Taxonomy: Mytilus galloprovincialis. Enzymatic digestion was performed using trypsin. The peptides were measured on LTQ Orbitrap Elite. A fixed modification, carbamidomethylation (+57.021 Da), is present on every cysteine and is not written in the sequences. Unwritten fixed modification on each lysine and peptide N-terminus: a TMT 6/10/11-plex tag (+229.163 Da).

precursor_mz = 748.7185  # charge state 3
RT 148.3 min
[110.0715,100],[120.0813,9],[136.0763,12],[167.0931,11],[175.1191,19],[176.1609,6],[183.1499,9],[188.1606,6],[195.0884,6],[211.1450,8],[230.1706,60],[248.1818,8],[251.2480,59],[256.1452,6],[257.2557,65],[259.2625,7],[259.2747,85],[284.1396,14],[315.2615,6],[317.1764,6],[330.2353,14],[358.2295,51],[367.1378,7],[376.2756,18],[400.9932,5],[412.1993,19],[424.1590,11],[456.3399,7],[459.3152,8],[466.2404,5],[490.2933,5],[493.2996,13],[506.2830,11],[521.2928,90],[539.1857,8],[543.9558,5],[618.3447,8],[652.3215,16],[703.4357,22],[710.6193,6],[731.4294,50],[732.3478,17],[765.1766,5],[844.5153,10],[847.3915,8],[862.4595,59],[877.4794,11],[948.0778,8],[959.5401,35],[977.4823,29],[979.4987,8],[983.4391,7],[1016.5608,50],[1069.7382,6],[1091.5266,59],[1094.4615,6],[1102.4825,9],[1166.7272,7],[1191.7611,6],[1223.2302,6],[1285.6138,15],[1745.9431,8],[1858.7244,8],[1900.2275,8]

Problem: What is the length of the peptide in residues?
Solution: 16 residues.

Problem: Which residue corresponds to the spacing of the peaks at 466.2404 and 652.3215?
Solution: Gap of 186.0811 observed, consistent with residue mass 186.0793 for tryptophan (W).

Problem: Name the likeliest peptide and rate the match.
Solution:
#1 QYPLIDGHNDLPWQYR - very strong

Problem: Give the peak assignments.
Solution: 110.0715: Imm-H | 136.0763: Imm-Y | 167.0931: int(GH-CO) | 175.1191: y(1)+ | 183.1499: int(PL-CO) | 195.0884: int(GH) | 211.1450: int(PL) | 230.1706: intact tag | 256.1452: int(PW-CO) | 284.1396: int(PW) | 330.2353: a(1)+ | 358.2295: b(1)+ | 367.1378: int(HND) | 412.1993: int(PWQ) | 424.1590: int(DGHN) | 466.2404: y(3)+ | 493.2996: a(2)+ | 521.2928: b(2)+ | 618.3447: b(3)+ | 652.3215: y(4)+ | 703.4357: a(4)+ | 731.4294: b(4)+ | 732.3478: y(5)-NH3+ | 844.5153: b(5)+ | 862.4595: y(6)+ | 959.5401: b(6)+ | 977.4823: y(7)+ | 1016.5608: b(7)+ | 1091.5266: y(8)+ | 1285.6138: y(10)+